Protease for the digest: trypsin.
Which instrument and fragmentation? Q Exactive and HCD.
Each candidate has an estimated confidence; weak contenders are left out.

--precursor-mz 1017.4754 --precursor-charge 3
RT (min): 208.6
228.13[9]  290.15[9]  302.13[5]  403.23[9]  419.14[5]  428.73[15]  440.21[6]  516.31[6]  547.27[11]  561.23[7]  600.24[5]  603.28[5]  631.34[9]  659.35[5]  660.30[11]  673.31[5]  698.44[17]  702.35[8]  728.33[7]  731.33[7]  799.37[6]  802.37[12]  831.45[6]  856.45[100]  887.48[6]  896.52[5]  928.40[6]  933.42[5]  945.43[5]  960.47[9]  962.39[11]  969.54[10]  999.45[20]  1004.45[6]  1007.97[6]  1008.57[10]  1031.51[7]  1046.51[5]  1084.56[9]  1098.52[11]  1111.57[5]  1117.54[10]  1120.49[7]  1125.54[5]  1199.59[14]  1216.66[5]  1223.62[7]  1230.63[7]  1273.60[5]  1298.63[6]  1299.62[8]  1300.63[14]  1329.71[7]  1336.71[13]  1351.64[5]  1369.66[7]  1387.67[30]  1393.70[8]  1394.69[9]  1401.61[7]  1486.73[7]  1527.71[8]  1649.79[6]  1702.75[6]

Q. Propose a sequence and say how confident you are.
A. DVSMQVAAC[Carbamidomethyl]PNVEYVSTDDIPQDIIDR
Chance of being right: 99%

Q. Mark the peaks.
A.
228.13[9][QV internal]  290.15[9][y2]  302.13[5][b3]  403.23[9][y3]  419.14[5][STDD internal]  428.73[15][y7^2+]  440.21[6][?]  516.31[6][y4]  547.27[11][?]  561.23[7][b5]  600.24[5][?]  603.28[5][?]  631.34[9][y5]  659.35[5][?]  660.30[11][b6]  673.31[5][?]  698.44[17][?]  702.35[8][PNVEYV internal]  728.33[7][?]  731.33[7][b7]  799.37[6][?]  802.37[12][b8]  831.45[6][?]  856.45[100][y7]  887.48[6][?]  896.52[5][?]  928.40[6][?]  933.42[5][?]  945.43[5][?]  960.47[9][?]  962.39[11][b9]  969.54[10][?]  999.45[20][?]  1004.45[6][?]  1007.97[6][?]  1008.57[10][?]  1031.51[7][?]  1046.51[5][?]  1084.56[9][y9]  1098.52[11][?]  1111.57[5][?]  1117.54[10][?]  1120.49[7][?]  1125.54[5][?]  1199.59[14][y10]  1216.66[5][?]  1223.62[7][?]  1230.63[7][?]  1273.60[5][?]  1298.63[6][?]  1299.62[8][?]  1300.63[14][y11]  1329.71[7][?]  1336.71[13][?]  1351.64[5][?]  1369.66[7][y12-H2O]  1387.67[30][y12]  1393.70[8][?]  1394.69[9][?]  1401.61[7][b13]  1486.73[7][y13]  1527.71[8][?]  1649.79[6][y14]  1702.75[6][?]

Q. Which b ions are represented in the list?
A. b3, b5, b6, b7, b8, b9 and b13.

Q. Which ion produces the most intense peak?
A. The signal at m/z 856.45 is annotated y7: the last 7 residues (PQDIIDR), charge 1+.

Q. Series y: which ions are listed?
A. y2, y3, y4, y5, y7, y9, y10, y11, y12, y13 and y14.

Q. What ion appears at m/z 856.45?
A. The annotation at m/z 856.45 is y7, which stands for the last 7 residues (PQDIIDR), charge 1+.